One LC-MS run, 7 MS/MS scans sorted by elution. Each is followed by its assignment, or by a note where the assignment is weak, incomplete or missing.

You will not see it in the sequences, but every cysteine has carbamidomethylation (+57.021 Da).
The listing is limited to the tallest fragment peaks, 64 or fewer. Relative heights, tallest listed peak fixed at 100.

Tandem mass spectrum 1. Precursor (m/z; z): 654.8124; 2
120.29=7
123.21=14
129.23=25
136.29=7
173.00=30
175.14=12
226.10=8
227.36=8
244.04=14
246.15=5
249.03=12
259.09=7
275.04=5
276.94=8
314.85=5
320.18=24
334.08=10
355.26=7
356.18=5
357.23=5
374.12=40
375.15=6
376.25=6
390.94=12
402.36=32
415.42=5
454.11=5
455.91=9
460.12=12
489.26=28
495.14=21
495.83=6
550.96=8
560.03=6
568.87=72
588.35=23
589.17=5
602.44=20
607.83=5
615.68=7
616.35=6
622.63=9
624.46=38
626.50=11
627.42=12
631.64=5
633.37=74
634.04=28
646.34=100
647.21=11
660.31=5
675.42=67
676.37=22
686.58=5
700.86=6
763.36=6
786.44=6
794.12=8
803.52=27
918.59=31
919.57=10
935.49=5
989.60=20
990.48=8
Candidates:
  (carb)-EFADKSVDQAR - 0.90
Monoisotopic mass: 1307.6106 Da; Neutral mass: 1307.610 Da
Explained peaks: 120.29 Imm-F | 173.00 b1 | 175.14 y1 | 246.15 y2 | 320.18 b2 | 357.23 y3-NH3 | 374.12 y3 | 375.15 y3 13C | 390.94 b3 | 402.36 y7(2+) | 489.26 y4 | 495.14 y9(2+) | 568.87 y10(2+) | 588.35 y5 | 589.17 y5 13C | 616.35 b5-H2O | 675.42 y6 | 676.37 y6 13C | 786.44 y7-NH3 | 803.52 y7 | 918.59 y8 | 919.57 y8 13C | 935.49 b8 | 989.60 y9 | 990.48 y9 13C

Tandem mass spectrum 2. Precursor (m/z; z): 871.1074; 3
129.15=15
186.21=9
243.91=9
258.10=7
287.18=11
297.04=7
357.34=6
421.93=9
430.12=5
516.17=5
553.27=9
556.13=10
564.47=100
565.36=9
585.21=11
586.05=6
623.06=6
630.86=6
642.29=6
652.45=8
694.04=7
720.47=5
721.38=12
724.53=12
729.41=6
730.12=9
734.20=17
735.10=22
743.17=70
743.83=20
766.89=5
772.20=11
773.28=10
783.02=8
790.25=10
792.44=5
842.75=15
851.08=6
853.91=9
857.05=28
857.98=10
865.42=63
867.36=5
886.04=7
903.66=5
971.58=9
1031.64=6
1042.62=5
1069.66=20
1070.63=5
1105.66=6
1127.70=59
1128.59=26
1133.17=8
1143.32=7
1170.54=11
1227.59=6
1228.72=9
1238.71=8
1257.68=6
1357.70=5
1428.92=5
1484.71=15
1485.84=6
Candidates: no reliable match
Neutral mass: 2610.300 Da

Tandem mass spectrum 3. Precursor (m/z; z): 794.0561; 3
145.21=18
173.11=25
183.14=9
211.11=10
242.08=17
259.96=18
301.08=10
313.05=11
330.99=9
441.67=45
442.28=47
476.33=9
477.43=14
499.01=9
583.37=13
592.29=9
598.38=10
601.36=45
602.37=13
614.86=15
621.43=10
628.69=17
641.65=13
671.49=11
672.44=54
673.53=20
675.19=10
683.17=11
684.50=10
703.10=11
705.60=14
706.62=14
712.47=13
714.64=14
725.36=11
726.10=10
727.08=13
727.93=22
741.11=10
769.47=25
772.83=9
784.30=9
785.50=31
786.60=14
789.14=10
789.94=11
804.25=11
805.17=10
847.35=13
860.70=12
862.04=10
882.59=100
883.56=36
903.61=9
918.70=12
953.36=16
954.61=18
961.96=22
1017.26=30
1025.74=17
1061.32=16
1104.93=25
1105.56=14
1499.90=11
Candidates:
  TASAQSDIGGHSDEAAPLAGGQALR - 0.99
Monoisotopic mass: 2379.1415 Da; Neutral mass: 2379.146 Da
Explained peaks: 173.11 b2 | 242.08 b3-H2O | 441.67 y9(2+) | 477.43 y10(2+) | 583.37 y6-H2O | 601.36 y6 | 602.37 y6 13C | 641.65 y20(3+) | 672.44 y7 | 673.53 y7 13C | 714.64 b15(2+) | 785.50 y8 | 786.60 y8 13C | 804.25 y17(2+) | 860.70 y18(2+) | 882.59 y9 | 883.56 y9 13C | 961.96 y20(2+) | 1025.74 y21(2+) | 1061.32 y22(2+) | 1104.93 y23(2+)

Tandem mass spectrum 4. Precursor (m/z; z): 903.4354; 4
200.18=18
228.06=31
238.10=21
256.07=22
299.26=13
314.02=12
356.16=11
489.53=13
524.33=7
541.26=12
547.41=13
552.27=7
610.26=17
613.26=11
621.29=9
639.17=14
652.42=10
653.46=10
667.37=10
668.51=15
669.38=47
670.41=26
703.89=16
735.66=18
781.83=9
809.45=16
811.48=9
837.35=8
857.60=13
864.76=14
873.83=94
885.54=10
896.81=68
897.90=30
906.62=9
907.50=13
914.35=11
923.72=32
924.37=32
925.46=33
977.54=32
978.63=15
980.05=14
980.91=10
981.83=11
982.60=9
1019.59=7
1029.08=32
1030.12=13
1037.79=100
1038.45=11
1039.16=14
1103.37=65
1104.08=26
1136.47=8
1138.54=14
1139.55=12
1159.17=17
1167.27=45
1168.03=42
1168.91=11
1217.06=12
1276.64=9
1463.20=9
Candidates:
  NLAGGQQPASPGTVGAMN(deam)NVGAGQGVGNKPGSDQTSSAK - 0.60
  NLAGGQQPASPGTVGAMNN(deam)VGAGQGVGNKPGSDQTSSAK - 0.15
  NLAGGQQPASPGTVGAMNNVGAGQ(deam)GVGNKPGSDQTSSAK - 0.10
  NLAGGQQPASPGTVGAMNNVGAGQGVGN(deam)KPGSDQTSSAK - 0.05
Positional isomers that this scan does not fully resolve.
Neutral mass: 3609.712 Da
Explained peaks, taking the likeliest candidate: 200.18 a2 or y2-H2O | 228.06 b2 | 299.26 b3 | 356.16 b4 | 489.53 y10(2+) | 524.33 b6-NH3 | 541.26 b6 | 621.29 y6 | 668.51 b15(2+) | 669.38 b7 | 670.41 b7 13C | 809.45 y17(2+) or a9 | 811.48 y26(3+) | 837.35 b9 | 873.83 y19(2+) | 896.81 y29(3+) | 907.50 b10-NH3 | 924.37 b10 | 925.46 y30(3+) | 977.54 y10 | 978.63 y10 13C | 980.05 y21(2+) | 981.83 y32(3+) | 1037.79 y22(2+) | 1103.37 y23(2+) | 1138.54 y24(2+) | 1159.17 b26-H2O(2+) | 1167.27 y25(2+) | 1217.06 y26(2+) | 1276.64 y13

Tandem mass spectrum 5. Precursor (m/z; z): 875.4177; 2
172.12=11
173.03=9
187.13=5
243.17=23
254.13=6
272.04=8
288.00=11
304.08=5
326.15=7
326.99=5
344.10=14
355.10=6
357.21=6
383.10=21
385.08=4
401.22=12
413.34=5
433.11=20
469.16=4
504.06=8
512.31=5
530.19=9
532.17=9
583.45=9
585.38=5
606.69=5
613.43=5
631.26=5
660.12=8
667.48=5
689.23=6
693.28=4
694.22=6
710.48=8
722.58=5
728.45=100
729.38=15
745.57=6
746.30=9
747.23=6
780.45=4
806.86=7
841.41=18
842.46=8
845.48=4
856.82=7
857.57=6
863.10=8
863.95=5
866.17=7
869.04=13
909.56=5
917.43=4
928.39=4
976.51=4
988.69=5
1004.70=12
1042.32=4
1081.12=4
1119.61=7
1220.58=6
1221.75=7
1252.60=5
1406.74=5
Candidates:
  (carb)-GAATGETDYIPVVEER - 0.85
Monoisotopic mass: 1748.8217 Da; Neutral mass: 1748.821 Da
Explained peaks: 172.12 b2 | 243.17 b3 | 304.08 y2 | 326.15 b4-H2O | 344.10 b4 | 383.10 b5-H2O | 401.22 b5 | 433.11 y3 | 512.31 b6-H2O | 530.19 b6 | 532.17 y4 | 710.48 y6-H2O | 728.45 y6 | 729.38 y6 13C | 746.30 b8 | 841.41 y7 | 842.46 y7 13C | 909.56 b9 | 1004.70 y8 | 1220.58 y10 | 1406.74 y12

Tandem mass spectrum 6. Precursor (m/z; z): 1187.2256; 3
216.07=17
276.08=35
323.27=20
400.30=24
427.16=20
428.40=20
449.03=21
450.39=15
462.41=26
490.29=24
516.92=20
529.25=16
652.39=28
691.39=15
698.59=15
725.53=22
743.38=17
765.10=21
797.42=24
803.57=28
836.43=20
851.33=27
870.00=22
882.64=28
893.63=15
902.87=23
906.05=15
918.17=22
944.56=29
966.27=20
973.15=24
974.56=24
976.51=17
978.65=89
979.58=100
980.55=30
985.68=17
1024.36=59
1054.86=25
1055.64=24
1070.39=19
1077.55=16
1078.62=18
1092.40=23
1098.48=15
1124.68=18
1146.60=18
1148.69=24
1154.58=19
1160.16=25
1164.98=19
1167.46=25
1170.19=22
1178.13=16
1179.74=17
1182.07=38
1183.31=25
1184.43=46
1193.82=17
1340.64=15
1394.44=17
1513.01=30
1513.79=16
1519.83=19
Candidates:
  SYDYDGRVVVGSTLPSSGVTYYDVPN(deam)DYNVTR - 0.70
  SYDYDGRVVVGSTLPSSGVTYYDVPNDYN(deam)VTR - 0.10
Positional isomers that this scan does not fully resolve.
Neutral mass: 3558.655 Da
Explained peaks, taking the likeliest candidate: 276.08 y2 | 529.25 b4 | 652.39 y5 | 882.64 y7 | 973.15 y27(3+) | 979.58 y8 | 980.55 y8 13C | 1024.36 y18(2+) | 1078.62 y9 | 1154.58 b10 | 1184.43 b22(2+) | 1193.82 y10 or b11-H2O | 1513.01 b14 | 1519.83 y12

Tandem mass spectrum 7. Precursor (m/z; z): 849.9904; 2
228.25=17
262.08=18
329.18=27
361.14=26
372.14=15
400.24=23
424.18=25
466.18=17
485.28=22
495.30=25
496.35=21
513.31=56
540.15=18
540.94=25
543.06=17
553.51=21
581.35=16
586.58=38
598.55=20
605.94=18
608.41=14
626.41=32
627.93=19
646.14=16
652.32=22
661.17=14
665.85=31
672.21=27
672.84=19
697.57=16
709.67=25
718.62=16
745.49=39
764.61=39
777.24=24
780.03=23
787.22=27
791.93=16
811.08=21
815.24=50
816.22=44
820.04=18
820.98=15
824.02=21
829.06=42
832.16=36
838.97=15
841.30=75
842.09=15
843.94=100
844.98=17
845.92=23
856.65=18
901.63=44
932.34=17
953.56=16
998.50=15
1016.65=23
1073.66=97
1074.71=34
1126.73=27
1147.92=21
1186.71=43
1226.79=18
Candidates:
  ALTNLIGN(deam)GVATIVVSR - 0.98
Monoisotopic mass: 1697.9676 Da; Neutral mass: 1697.966 Da
Explained peaks: 262.08 y2 | 361.14 y3 | 400.24 b4 | 485.28 a5 | 495.30 b5-H2O | 513.31 b5 | 608.41 b6-H2O | 626.41 b6 | 745.49 y7 | 841.30 precursor-H2O(2+) | 901.63 y9 | 1016.65 y10 | 1073.66 y11 | 1074.71 y11 13C | 1126.73 b12 | 1186.71 y12

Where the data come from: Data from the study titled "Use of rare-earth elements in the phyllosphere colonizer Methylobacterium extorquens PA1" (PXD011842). Species of origin: Methylorubrum extorquens PA1. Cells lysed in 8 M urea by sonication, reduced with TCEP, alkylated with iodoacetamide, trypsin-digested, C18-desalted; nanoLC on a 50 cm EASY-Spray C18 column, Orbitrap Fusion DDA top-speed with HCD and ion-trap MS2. Sample conditions: strain: PA1; material: bacterial cells; setting: in planta (Arabidopsis thaliana phyllosphere). For digestion, trypsin was used. Measured on Orbitrap Fusion (HCD). Expect fragment mass errors of up to 0.5 m/z.